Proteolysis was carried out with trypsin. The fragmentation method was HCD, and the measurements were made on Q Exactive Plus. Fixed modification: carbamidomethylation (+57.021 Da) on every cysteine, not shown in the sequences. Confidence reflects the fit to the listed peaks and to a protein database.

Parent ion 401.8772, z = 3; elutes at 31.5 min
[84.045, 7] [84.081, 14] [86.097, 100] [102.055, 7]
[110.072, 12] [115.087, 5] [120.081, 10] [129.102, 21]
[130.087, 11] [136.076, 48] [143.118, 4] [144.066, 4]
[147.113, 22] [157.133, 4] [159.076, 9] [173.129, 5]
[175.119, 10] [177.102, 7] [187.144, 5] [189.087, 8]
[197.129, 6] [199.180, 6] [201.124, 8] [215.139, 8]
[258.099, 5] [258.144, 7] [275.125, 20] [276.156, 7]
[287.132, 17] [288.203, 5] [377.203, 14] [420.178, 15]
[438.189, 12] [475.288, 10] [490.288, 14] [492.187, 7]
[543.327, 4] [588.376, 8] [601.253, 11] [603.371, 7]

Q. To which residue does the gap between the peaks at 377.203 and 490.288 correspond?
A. The peaks are 113.085 apart, matching leucine or isoleucine (L/I) with residue mass 113.084.

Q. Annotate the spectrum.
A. 147.113 (y1 +K), 276.156 (y2 +E), 377.203 (y3 +T), 490.288 (y4 +L), 603.371 (y5 +L), 275.125 (b2 +HH), 438.189 (b3 +Y), 601.253 (b4 +Y), 129.102 (y1-H2O), 130.087 (y1-NH3), 258.144 (y2-H2O), 420.178 (b3-H2O), 187.144 (int. LT-CO), 197.129 (int. LT-H2O), 215.139 (int. LT), 84.045 (imm E-H2O), 84.081 (imm K-NH3), 86.097 (imm L/I), 102.055 (imm E), 110.072 (imm H), 136.076 (imm Y)

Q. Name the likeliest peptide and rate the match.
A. HHYYLLTEK, probability 99%

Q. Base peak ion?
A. For m/z 86.097, the assignment is imm L/I: the immonium ion of leucine or isoleucine.

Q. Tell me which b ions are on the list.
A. b2, b3 and b4.